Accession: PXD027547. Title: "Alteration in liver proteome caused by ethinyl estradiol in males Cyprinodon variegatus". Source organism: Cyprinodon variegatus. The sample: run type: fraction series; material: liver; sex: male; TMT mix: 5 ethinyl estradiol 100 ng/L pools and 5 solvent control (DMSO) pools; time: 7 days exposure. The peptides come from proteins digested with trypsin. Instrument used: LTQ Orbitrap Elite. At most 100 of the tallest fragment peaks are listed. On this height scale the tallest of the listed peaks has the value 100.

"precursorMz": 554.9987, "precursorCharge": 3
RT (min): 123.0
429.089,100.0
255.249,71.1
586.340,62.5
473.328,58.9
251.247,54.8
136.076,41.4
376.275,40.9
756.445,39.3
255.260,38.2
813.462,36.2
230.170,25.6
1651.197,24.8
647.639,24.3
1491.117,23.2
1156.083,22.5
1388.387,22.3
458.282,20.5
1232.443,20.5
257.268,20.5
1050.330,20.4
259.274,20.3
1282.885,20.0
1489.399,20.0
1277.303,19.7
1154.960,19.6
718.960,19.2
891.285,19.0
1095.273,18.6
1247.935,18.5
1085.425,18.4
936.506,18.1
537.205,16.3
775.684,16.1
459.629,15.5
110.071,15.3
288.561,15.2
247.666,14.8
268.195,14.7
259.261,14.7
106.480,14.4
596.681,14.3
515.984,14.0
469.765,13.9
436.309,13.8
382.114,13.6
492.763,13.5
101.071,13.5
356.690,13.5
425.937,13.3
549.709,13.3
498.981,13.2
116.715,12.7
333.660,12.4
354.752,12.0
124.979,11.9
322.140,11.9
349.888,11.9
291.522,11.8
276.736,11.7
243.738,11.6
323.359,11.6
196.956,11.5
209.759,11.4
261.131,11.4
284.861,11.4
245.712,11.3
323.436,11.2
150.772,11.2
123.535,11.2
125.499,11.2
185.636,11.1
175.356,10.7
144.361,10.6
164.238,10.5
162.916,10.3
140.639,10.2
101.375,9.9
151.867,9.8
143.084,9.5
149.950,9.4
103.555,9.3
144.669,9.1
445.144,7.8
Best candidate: [TMT6plex]-EVQLGGYTIPK[TMT6plex] 0.98
Modifications: a TMT 6/10/11-plex tag on the N-terminus and a TMT 6/10/11-plex tag on K11
Molecular formula: C71[13C]8H129N15[15N]2O21
Theoretical neutral mass: 1661.9758 Da
Error: -0.9 ppm
Backbone bonds with an ion: 6 of 10
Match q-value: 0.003
Protein match: Cytochrome P450 2J6-like (A0A3Q2FF88)
Location: 386-396
Precursor neutral mass: 1661.974 Da
Order taken from the database: E1-V2, L4-G5, Y7-I9
Peaks accounted for: imm(Q) = 101.071, imm(Y) = 136.076, cleaved tag = 230.170, y(1) = 376.275, b(2) = 458.282, y(2) = 473.328, b(3) = 586.340, b(5) = 756.445, b(6) = 813.462